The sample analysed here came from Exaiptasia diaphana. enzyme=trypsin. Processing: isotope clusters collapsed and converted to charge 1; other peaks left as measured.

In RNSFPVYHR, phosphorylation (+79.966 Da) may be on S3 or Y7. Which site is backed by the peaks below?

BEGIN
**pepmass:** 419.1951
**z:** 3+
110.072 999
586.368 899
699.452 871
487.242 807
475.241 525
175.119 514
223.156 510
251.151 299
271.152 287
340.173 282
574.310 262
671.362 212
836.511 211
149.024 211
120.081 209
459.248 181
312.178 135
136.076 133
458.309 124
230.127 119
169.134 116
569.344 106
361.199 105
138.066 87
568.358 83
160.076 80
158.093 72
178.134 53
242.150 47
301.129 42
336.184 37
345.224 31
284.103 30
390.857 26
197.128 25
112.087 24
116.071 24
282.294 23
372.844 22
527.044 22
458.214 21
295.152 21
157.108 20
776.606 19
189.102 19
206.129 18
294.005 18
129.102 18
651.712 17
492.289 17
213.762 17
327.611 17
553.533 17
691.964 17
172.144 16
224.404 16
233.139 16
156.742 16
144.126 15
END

The peptide is RNS[Phospho]FPVYHR; the site is S3. S3 fits y3 at 475.241, y4 at 574.310 and y5 at 671.362; the alternative, Y7, fails to.

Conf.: firm
Peak assignments: 175.119 [y1], 312.178 [y2], 475.241 [y3], 574.310 [y4], 671.362 [y5], 336.184 [y5++], 271.152 [b2], 157.108 [y1-H2O], 158.093 [y1-NH3], 295.152 [y2-NH3], 458.214 [y3-NH3], 340.173 [b3-H3PO4], 487.242 [b4-H3PO4], 169.134 [internal-PV-CO], 197.128 [internal-PV], 301.129 [internal-YH], 110.072 [imm. H], 112.087 [imm. R-NH3], 120.081 [imm. F], 136.076 [imm. Y]